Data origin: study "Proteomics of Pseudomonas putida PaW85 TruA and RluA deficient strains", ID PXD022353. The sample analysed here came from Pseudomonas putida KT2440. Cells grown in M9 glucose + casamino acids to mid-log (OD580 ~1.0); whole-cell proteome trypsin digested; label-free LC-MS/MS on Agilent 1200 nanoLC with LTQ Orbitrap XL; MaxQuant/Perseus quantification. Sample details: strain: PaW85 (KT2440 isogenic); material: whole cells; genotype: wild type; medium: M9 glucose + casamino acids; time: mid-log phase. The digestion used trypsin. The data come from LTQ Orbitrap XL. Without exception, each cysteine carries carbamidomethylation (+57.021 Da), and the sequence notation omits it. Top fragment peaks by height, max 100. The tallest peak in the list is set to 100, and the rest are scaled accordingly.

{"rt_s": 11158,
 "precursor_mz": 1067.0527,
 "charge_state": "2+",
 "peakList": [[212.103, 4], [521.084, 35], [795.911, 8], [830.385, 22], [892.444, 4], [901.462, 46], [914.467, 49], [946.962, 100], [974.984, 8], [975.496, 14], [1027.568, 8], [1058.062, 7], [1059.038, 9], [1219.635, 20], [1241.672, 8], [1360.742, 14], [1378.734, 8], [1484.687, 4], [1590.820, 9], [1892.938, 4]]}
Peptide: ALFPNPDHTLLPGMFVHAR
Est. probability: 45%
Close rivals: AIFPNPDHTLLPGMFVHAR [45%]
The sequence fits with Ile and with Leu.
Observed mass: 2132.091 Da
Peak assignments under the best match:
y8: 914.467
y9: 1027.568
y11: 1241.672
y12: 1378.734
y14: 1590.820
y14²⁺: 795.911
y16²⁺: 901.462
y17²⁺: 974.984
b8: 892.444
b11: 1219.635
y12-H2O: 1360.742
precursor-H2O²⁺: 1058.062
internal PN: 212.103